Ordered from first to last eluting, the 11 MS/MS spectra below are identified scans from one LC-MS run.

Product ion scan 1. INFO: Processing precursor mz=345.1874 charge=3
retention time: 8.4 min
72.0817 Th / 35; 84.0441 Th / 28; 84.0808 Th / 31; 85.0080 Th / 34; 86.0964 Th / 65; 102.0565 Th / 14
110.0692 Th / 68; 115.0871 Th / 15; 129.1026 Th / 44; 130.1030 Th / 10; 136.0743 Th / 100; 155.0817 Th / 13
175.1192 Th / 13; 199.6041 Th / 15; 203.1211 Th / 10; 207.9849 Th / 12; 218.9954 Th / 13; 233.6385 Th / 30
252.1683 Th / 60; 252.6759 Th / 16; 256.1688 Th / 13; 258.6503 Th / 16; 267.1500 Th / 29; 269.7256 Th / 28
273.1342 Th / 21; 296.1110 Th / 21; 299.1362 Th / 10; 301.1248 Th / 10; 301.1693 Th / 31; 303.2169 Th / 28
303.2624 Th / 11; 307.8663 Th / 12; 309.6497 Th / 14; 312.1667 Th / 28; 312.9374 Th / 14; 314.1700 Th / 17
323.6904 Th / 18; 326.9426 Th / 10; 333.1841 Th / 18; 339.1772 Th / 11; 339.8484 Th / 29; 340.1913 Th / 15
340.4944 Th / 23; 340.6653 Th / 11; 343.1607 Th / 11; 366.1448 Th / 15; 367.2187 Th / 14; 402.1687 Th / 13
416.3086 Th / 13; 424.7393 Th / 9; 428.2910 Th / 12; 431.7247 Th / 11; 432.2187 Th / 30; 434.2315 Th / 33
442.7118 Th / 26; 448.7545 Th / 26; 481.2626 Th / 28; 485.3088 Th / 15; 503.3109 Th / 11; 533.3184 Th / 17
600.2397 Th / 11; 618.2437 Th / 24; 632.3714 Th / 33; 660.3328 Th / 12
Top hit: HYTESLKR [98%]
Modifications: none
Error: +5.0 ppm
Bonds covered: 6 of 7
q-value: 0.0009
Precursor neutral mass: 1032.540 Da
Annotated peaks: 175.1192 -> y1 +R, 303.2169 -> y2 +K, 252.1683 -> y4^2 +SL, 632.3714 -> y5 +E, 367.2187 -> y6^2 +T, 301.1248 -> b2 +HY, 618.2437 -> b5 +TES, 600.2397 -> b5-H2O, 273.1342 -> a2, 339.1772 -> p-H2O^3, 84.0441 -> immonium E-H2O, 84.0808 -> immonium K-NH3, 86.0964 -> immonium L/I, 110.0692 -> immonium H, 136.0743 -> immonium Y

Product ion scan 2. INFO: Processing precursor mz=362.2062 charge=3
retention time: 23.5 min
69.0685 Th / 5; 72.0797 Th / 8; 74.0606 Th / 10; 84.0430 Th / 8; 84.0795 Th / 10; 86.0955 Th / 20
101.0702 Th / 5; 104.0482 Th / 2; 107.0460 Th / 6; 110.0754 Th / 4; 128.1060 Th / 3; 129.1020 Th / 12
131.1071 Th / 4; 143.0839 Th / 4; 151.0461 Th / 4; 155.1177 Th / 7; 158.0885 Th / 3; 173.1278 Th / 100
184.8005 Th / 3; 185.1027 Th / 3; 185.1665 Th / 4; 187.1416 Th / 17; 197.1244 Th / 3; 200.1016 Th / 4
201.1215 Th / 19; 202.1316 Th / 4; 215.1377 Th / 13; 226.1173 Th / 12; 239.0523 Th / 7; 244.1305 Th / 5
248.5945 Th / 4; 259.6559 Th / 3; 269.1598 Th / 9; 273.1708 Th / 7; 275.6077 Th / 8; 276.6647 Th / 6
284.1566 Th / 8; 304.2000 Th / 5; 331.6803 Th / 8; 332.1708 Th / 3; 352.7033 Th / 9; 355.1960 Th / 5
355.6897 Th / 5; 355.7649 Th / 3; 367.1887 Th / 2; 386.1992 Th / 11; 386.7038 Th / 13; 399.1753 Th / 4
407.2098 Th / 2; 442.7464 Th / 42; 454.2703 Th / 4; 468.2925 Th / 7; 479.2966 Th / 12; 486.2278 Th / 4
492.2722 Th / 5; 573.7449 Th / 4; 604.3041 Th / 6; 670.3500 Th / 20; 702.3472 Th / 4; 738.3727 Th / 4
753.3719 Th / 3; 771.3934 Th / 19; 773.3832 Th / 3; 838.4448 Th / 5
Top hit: TVITSDHALK [99%]
Modifications: none
Error: +4.0 ppm
Bonds covered: 6 of 9
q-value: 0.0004
Precursor neutral mass: 1083.597 Da
Annotated peaks: 74.0606 -> y1^2 +K, 468.2925 -> y4 +HAL, 670.3500 -> y6 +SD, 771.3934 -> y7 +T, 386.1992 -> y7^2, 442.7464 -> y8^2 +I, 492.2722 -> y9^2 +V, 201.1215 -> b2 +TV, 129.1020 -> y1-H2O, 753.3719 -> y7-H2O, 173.1278 -> a2, 187.1416 -> internal-IT-CO, 215.1377 -> internal-IT, 72.0797 -> immonium V, 84.0795 -> immonium K-NH3, 86.0955 -> immonium L/I

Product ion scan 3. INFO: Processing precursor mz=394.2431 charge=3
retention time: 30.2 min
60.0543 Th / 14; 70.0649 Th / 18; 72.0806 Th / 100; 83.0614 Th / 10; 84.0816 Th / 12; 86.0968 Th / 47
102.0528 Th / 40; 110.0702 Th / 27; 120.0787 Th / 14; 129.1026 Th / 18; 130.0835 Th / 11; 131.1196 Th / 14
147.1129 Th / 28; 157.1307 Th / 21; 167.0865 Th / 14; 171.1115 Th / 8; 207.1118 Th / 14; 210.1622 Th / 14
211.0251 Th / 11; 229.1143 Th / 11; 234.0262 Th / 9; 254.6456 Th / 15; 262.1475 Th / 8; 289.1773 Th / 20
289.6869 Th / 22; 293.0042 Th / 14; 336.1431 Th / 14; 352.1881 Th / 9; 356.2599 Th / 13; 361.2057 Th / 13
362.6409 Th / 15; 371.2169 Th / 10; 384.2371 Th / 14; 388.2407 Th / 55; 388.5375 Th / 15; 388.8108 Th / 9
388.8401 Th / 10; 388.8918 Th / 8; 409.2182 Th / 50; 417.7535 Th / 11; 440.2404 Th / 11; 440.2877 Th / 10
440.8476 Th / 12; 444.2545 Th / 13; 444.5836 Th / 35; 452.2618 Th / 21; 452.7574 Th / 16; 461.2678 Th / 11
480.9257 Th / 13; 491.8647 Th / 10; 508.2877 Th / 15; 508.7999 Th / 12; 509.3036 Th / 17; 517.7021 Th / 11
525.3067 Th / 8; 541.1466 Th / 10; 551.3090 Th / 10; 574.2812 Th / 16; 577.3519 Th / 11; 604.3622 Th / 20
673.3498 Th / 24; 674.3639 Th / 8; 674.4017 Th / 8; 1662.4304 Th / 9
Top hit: RVLAHSGLSLK [99%]
Modifications: none
Error: -1.1 ppm
Bonds covered: 6 of 10
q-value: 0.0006
Precursor neutral mass: 1179.707 Da
Annotated peaks: 147.1129 -> y1 +K, 604.3622 -> y6, 371.2169 -> y7^2 +H, 577.3519 -> b5, 289.1773 -> b5^2, 361.2057 -> b7^2 +SG, 417.7535 -> b8^2 +L, 461.2678 -> b9^2 +S, 129.1026 -> y1-H2O, 120.0787 -> b2-NH3^2, 452.2618 -> b9-H2O^2, 452.7574 -> b9-NH3^2, 508.7999 -> b10-H2O^2, 509.3036 -> b10-NH3^2, 388.2407 -> p-H2O^3, 409.2182 -> internal-LAHS, 72.0806 -> immonium V, 84.0816 -> immonium K-NH3, 86.0968 -> immonium L/I, 110.0702 -> immonium H

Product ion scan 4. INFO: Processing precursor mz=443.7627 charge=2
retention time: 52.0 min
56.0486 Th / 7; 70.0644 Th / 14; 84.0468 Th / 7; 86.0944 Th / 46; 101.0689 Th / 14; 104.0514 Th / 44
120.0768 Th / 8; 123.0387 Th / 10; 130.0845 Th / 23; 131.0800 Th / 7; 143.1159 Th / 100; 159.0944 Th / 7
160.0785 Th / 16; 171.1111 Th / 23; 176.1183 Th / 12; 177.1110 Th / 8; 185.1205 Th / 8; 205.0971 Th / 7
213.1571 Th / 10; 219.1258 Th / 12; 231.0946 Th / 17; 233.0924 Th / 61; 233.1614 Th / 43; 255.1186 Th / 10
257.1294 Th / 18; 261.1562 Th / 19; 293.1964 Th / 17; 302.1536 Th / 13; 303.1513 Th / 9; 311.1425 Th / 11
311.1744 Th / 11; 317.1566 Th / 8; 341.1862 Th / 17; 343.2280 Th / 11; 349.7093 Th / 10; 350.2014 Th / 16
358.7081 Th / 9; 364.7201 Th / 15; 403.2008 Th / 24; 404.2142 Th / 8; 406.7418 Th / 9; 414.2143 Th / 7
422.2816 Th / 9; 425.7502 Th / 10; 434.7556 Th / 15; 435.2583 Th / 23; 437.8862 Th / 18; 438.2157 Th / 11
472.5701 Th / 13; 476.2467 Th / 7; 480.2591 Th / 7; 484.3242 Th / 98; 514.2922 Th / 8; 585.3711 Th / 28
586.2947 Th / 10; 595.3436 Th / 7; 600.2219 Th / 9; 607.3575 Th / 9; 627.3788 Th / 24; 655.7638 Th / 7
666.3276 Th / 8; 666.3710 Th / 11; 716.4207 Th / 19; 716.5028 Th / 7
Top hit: GLMTPIVR [85%]
Modifications: none
Error: +0.3 ppm
Bonds covered: 3 of 7
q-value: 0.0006
Precursor neutral mass: 885.511 Da
Annotated peaks: 484.3242 -> y4, 585.3711 -> y5 +T, 358.7081 -> y6^2 +M, 171.1111 -> b2 +GL, 302.1536 -> b3 +M, 403.2008 -> b4 +T, 406.7418 -> y7-NH3^2, 143.1159 -> a2, 434.7556 -> p-H2O^2, 70.0644 -> immonium P, 86.0944 -> immonium L/I, 104.0514 -> immonium M

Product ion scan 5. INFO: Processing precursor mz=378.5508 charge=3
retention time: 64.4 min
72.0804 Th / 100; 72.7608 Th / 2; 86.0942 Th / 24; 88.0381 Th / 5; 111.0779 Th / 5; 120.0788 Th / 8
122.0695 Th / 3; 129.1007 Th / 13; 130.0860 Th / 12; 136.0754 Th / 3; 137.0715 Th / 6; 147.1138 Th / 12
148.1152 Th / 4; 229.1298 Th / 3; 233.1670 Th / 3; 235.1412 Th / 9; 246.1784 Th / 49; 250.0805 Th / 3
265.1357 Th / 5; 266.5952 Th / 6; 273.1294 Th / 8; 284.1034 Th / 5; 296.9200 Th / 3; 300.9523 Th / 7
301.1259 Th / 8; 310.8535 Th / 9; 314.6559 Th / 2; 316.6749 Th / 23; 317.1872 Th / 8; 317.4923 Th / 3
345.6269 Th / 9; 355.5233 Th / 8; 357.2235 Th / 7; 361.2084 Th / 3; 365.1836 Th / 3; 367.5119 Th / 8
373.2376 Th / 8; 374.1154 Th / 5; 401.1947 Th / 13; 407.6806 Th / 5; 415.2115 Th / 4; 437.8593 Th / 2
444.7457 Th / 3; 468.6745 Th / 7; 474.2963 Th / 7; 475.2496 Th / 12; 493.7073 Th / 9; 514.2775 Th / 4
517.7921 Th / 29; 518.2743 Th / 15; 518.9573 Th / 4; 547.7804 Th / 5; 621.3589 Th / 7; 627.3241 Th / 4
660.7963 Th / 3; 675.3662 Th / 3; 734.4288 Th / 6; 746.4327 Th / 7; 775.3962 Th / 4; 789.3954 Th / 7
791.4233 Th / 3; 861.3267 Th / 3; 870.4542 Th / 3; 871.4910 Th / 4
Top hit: VYHLFLDVK [99%]
Modifications: none
Error: +2.2 ppm
Bonds covered: 7 of 8
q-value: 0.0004
Precursor neutral mass: 1132.631 Da
Annotated peaks: 147.1138 -> y1 +K, 246.1784 -> y2 +V, 361.2084 -> y3 +D, 474.2963 -> y4 +L, 621.3589 -> y5 +F, 871.4910 -> y7 +HL, 517.7921 -> y8^2 +Y, 129.1007 -> y1-H2O, 130.0860 -> y1-NH3, 870.4542 -> b7-H2O, 235.1412 -> a2, 72.0804 -> immonium V, 86.0942 -> immonium L/I, 88.0381 -> immonium D, 120.0788 -> immonium F, 136.0754 -> immonium Y

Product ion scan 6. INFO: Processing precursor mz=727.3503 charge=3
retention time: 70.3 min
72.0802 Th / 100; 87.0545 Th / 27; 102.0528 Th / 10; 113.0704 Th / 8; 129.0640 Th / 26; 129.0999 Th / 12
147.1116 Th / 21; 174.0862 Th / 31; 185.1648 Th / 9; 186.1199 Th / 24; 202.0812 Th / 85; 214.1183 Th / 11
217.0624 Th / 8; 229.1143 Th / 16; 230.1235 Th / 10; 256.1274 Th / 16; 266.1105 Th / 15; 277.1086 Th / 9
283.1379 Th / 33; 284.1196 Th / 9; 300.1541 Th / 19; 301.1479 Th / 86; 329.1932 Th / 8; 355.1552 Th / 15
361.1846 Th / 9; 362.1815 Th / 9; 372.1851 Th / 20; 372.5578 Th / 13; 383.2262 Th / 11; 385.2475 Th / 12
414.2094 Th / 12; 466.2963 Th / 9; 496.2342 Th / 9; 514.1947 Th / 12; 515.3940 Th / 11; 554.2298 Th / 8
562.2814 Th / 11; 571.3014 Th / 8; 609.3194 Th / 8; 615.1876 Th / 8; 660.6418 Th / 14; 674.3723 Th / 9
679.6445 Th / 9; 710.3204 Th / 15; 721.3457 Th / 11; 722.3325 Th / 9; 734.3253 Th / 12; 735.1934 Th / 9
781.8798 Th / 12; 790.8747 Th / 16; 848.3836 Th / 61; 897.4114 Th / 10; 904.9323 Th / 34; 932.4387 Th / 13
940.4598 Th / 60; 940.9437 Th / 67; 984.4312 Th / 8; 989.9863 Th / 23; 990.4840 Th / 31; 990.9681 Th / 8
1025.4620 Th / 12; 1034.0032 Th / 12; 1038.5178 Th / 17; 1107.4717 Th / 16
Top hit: NSVALDIVNFGEEDDGKTEK [90%]
Modifications: none
Error: +0.5 ppm
Bonds covered: 8 of 19
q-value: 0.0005
Precursor neutral mass: 2179.029 Da
Annotated peaks: 147.1116 -> y1 +K, 1107.4717 -> y10, 554.2298 -> y10^2, 734.3253 -> y13^2 +VNF, 790.8747 -> y14^2 +I, 848.3836 -> y15^2 +D, 904.9323 -> y16^2 +L, 940.4598 -> y17^2 +A, 989.9863 -> y18^2 +V, 202.0812 -> b2 +NS, 301.1479 -> b3 +V, 372.1851 -> b4 +A, 129.0999 -> y1-H2O, 283.1379 -> b3-H2O, 284.1196 -> b3-NH3, 355.1552 -> b4-NH3, 87.0545 -> a1, 174.0862 -> a2, 721.3457 -> p-H2O^3, 214.1183 -> internal-VN, 300.1541 -> internal-ALD, 361.1846 -> internal-VNF, 72.0802 -> immonium V, 102.0528 -> immonium E, 990.4840 -> y18^2 M+1

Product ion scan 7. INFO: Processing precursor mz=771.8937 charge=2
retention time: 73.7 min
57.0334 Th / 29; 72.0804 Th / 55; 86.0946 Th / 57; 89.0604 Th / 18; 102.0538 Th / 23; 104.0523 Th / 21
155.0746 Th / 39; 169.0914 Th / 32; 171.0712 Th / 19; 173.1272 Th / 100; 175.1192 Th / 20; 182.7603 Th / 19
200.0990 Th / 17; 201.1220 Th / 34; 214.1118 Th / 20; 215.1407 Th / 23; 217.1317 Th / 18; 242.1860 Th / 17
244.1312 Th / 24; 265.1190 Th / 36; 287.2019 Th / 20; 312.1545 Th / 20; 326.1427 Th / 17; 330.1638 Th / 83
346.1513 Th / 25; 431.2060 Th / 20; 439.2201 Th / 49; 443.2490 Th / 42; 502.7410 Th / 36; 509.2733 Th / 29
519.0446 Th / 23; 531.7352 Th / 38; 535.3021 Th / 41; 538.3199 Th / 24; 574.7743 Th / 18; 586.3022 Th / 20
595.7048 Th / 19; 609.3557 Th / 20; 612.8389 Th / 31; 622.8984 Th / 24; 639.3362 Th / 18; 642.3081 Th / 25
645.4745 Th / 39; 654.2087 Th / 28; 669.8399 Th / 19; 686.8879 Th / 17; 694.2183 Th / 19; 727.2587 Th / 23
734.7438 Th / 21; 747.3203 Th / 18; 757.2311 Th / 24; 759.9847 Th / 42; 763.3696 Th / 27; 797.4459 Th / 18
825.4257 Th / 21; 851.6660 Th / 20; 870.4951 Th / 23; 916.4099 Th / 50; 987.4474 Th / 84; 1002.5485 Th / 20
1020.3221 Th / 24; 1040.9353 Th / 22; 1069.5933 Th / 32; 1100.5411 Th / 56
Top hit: SLELIASENFTYR [99%]
Modifications: none
Error: +0.2 ppm
Bonds covered: 7 of 12
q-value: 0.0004
Precursor neutral mass: 1541.773 Da
Annotated peaks: 175.1192 -> y1 +R, 586.3022 -> y4 +FTY, 916.4099 -> y7 +SEN, 987.4474 -> y8 +A, 1100.5411 -> y9 +I, 201.1220 -> b2 +SL, 330.1638 -> b3 +E, 443.2490 -> b4 +L, 312.1545 -> b3-H2O, 538.3199 -> b5-H2O, 609.3557 -> b6-H2O, 825.4257 -> b8-H2O, 173.1272 -> a2, 763.3696 -> p-NH3^2, 86.0946 -> immonium L/I, 102.0538 -> immonium E

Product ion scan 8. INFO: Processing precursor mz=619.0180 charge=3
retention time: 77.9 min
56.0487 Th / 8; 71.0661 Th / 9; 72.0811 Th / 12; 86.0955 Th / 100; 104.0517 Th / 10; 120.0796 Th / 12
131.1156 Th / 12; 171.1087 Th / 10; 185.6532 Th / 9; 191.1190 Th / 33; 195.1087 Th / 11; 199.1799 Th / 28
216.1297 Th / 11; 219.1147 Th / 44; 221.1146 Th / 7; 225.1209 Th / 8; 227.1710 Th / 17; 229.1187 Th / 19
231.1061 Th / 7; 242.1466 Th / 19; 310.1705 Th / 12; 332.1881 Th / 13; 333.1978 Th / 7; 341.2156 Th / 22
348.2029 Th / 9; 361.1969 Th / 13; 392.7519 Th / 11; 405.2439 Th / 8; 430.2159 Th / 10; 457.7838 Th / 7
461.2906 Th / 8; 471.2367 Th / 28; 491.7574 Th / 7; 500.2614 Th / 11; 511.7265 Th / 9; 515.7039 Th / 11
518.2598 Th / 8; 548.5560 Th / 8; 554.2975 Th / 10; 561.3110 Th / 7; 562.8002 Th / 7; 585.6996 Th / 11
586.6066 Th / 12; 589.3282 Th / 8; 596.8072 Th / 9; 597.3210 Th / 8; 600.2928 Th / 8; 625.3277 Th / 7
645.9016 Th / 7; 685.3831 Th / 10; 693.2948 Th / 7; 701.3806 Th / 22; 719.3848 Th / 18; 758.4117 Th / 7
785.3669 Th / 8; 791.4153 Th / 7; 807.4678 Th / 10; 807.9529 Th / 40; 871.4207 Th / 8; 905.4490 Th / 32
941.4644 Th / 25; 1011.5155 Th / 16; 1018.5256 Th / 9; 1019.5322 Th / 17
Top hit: IQVIPLHLPPGDASIER [90%]
Modifications: none
Error: -2.2 ppm
Bonds covered: 4 of 16
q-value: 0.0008
Precursor neutral mass: 1854.032 Da
Annotated peaks: 941.4644 -> y9, 471.2367 -> y9^2, 701.3806 -> y13^2, 807.4678 -> y15^2 +VI, 242.1466 -> b2 +IQ, 341.2156 -> b3 +V, 225.1209 -> b2-NH3, 348.2029 -> internal-PLH, 72.0811 -> immonium V, 86.0955 -> immonium L/I
Probably mixed in: AFLDATGSLWR, 2+, precursor 618.82. Ions: 361.1969 -> y2, 518.2598 -> b5, 561.3110 -> y4, 719.3848 -> y6, 905.4490 -> y8, 1018.5256 -> y9

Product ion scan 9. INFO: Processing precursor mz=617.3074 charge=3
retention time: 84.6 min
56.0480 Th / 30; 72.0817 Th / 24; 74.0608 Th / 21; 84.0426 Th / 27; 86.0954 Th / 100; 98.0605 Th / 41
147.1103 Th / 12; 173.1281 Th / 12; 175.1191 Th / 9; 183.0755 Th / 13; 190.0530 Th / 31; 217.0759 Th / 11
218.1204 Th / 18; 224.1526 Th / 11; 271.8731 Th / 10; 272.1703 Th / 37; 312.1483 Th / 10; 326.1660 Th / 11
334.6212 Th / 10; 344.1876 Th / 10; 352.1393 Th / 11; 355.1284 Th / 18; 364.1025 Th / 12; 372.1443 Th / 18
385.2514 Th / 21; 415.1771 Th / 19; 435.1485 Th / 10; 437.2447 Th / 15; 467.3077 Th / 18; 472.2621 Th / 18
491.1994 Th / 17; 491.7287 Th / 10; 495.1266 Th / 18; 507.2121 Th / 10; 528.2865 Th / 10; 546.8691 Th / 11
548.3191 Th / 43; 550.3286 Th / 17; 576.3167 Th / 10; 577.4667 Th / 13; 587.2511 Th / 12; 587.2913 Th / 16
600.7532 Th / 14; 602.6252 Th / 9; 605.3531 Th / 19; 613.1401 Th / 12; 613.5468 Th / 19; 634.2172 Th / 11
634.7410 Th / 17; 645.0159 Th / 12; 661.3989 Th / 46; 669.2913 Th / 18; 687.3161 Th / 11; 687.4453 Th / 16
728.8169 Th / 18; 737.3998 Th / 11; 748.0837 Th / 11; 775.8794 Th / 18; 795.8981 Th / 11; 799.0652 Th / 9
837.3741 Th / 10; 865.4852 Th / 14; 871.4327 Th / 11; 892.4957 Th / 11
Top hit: (ac)-M(ox)QNEEGVITELYIPR [90%]
Modifications: acetylation on the N-terminus and oxidation on M1
Error: +4.1 ppm
Bonds covered: 6 of 14
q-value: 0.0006
Precursor neutral mass: 1848.900 Da
Annotated peaks: 175.1191 -> y1 +R, 272.1703 -> y2 +P, 385.2514 -> y3 +I, 548.3191 -> y4 +Y, 661.3989 -> y5 +L, 190.0530 -> b1 +(ac)-M(ox), 437.2447 -> y7-H2O^2, 72.0817 -> immonium V, 74.0608 -> immonium T, 86.0954 -> immonium L/I

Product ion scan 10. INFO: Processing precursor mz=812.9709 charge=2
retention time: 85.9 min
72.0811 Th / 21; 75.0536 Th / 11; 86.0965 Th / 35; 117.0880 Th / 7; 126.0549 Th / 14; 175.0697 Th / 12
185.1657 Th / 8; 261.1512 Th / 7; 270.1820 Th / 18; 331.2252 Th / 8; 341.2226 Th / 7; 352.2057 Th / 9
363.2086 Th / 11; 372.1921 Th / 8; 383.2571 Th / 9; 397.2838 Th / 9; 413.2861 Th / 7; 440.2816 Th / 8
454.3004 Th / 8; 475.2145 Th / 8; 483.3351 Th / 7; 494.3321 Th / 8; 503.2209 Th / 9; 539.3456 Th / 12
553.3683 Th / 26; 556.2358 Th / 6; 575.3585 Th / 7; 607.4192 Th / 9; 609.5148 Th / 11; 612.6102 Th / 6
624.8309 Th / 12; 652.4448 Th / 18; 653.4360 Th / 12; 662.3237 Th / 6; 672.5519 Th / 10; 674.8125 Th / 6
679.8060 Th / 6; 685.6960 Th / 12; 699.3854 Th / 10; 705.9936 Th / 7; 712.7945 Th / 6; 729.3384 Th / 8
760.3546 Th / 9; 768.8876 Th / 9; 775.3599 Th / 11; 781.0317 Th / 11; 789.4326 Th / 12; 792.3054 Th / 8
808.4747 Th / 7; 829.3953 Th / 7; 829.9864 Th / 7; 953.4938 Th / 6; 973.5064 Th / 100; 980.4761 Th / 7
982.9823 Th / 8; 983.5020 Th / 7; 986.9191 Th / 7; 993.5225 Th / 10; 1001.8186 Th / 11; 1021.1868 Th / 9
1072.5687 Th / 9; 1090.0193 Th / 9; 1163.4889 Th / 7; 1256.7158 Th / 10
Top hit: VGLVALVPC(cam)AVGGTAIK [90%]
Modifications: carbamidomethylation on C9
Error: -6.7 ppm
Bonds covered: 5 of 16
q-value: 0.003
Precursor neutral mass: 1623.927 Da
Annotated peaks: 973.5064 -> y10, 1072.5687 -> y11 +V, 1256.7158 -> y13 +AL, 270.1820 -> b3 +VGL, 440.2816 -> b5 +VA, 553.3683 -> b6 +L, 652.4448 -> b7 +V, 72.0811 -> immonium V, 86.0965 -> immonium L/I

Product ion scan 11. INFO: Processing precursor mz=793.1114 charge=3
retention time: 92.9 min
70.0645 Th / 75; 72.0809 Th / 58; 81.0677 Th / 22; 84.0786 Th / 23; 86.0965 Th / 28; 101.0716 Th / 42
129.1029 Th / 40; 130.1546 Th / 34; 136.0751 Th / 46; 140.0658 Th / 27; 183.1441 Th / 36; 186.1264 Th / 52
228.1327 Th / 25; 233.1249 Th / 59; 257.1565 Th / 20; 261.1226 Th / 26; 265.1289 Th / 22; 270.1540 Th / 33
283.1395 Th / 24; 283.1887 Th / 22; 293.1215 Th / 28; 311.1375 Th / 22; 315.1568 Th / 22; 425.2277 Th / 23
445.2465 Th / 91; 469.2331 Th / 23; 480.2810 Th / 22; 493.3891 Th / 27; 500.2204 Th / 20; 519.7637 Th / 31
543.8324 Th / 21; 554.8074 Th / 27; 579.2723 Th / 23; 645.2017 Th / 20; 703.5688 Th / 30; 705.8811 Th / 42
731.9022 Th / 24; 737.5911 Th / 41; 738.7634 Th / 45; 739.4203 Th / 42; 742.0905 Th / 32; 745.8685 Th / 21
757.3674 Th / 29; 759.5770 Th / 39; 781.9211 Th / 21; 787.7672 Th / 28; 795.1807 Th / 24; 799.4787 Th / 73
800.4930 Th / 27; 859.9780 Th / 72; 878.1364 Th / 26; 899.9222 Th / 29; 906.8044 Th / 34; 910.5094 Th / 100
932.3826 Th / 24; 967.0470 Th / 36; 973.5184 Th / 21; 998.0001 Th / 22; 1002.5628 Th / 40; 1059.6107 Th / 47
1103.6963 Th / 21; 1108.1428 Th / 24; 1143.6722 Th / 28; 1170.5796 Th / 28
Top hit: YPLAITGVTGYVGTGKPPFVAIR [90%]
Modifications: none
Error: -3.4 ppm
Bonds covered: 6 of 22
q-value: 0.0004
Precursor neutral mass: 2376.312 Da
Annotated peaks: 799.4787 -> y7, 859.9780 -> y17^2, 910.5094 -> y18^2 +T, 967.0470 -> y19^2 +I, 1002.5628 -> y20^2 +A, 261.1226 -> b2 +YP, 445.2465 -> b4 +LA, 233.1249 -> a2, 70.0645 -> immonium P, 72.0809 -> immonium V, 86.0965 -> immonium L/I, 136.0751 -> immonium Y

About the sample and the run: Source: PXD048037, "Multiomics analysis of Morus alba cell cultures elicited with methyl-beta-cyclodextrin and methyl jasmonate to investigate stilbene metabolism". Organism: Morus alba. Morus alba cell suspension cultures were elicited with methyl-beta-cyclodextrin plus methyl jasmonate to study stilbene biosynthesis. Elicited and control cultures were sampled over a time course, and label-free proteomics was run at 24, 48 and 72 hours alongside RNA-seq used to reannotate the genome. Recorded for this sample: material: suspension culture cells; extract: total protein, phenol extraction, tryptic digest. Proteolysis: trypsin. Spectra were acquired by CID fragmentation; the instrument was 6550 iFunnel Q-TOF LC/MS.